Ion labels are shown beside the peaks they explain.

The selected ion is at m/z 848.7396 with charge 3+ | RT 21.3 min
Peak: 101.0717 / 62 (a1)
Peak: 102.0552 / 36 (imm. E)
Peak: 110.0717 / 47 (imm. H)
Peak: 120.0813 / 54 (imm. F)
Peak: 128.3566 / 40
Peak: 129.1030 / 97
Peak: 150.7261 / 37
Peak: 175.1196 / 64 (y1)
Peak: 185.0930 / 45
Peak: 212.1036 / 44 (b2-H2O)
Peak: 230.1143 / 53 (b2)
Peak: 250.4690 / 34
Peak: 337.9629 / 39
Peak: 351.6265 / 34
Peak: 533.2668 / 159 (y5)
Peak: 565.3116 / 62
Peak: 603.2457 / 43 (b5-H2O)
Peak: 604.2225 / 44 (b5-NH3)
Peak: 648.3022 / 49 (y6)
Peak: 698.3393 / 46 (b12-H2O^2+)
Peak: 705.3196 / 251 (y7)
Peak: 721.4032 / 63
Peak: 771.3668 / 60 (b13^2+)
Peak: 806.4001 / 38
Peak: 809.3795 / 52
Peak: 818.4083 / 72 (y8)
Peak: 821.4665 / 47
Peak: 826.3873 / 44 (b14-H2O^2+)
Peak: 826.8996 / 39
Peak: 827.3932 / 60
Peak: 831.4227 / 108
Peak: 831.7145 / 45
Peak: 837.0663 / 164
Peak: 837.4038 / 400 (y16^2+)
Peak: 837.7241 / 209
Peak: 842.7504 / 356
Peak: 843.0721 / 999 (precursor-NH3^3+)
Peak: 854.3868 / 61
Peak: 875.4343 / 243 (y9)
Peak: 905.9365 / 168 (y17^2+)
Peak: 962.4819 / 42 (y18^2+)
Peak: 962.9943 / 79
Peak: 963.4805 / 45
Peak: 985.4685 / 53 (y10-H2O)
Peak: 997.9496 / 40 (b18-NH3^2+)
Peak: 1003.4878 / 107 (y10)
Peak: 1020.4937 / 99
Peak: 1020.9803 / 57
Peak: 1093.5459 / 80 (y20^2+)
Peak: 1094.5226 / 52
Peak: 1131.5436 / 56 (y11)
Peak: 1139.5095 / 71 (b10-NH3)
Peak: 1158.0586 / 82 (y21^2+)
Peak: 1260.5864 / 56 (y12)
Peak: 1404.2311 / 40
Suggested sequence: QTEFDLHGVEKEQQGLGDASAER
Probability: 0.99
Runners-up: nothing close
Modified residues: none | Molecular formula: C106H166N32O41 | Monoisotopic mass: 2543.1888 Da | Error: +3.2 ppm | Intensity explained: 64% | Bonds covered: 14 of 22 | From protein: Nuclease SbcCD subunit C (DEACI_0396, A0A8S0VVR2) | Organism: Acididesulfobacillus acetoxydans

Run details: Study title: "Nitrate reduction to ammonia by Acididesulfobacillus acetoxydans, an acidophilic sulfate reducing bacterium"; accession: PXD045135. Sample organism: Acididesulfobacillus acetoxydans. The sample: strain: DSM 29876; material: cells; medium: anoxic basal medium with glycerol and yeast extract; time: mid-exponential phase; treatment: nitrate as electron acceptor (20 mM nitrate). For digestion, trypsin was used. Instrument and fragmentation method: Orbitrap Exploris 480, HCD.